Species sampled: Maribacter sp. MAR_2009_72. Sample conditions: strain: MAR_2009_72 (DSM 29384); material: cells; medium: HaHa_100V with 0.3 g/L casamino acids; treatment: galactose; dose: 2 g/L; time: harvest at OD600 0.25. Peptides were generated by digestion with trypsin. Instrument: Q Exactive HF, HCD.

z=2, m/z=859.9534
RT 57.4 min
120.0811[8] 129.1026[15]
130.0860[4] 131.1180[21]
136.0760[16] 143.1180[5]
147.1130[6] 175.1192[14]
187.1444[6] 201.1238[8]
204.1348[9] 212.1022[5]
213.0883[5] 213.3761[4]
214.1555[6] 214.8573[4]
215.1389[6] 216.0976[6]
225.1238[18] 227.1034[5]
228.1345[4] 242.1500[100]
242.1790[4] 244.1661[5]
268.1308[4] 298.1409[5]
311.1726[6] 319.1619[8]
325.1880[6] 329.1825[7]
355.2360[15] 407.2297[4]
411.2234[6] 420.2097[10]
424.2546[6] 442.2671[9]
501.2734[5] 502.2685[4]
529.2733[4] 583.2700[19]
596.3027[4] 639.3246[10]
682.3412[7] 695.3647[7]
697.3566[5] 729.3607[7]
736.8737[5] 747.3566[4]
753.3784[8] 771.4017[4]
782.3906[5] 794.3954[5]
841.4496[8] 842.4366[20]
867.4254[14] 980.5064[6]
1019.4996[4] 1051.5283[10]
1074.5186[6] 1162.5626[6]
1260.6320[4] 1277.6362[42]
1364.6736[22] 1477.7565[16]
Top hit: LQISPEAINAVYTN[Deamidated]GK, very high
Modifications: deamidation on N14 | Formula: C76H123N19O26 | Precursor error: +2.1 ppm | Explained intensity: 65% | Backbone bonds with an ion: 12 of 15 | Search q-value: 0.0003 | Stretches of unproven order: L1-Q2, P5-A7
Fragment assignments: 147.1130 [y1], 204.1348 [y2], 319.1619 [y3], 420.2097 [y4], 583.2700 [y5], 682.3412 [y6], 753.3784 [y7], 867.4254 [y8], 980.5064 [y9], 1277.6362 [y12], 639.3246 [y12++], 1364.6736 [y13], 1477.7565 [y14], 242.1500 [b2], 355.2360 [b3], 442.2671 [b4], 129.1026 [y1-H2O], 130.0860 [y1-NH3], 225.1238 [b2-NH3], 424.2546 [b4-H2O], 214.1555 [a2], 201.1238 [int IS], 227.1034 [int PE], 228.1345 [int IN], 298.1409 [int PEA], 311.1726 [int QIS-H2O], 329.1825 [int QIS], 411.2234 [int PEAI], 596.3027 [int PEAINA], 136.0760 [immonium Y]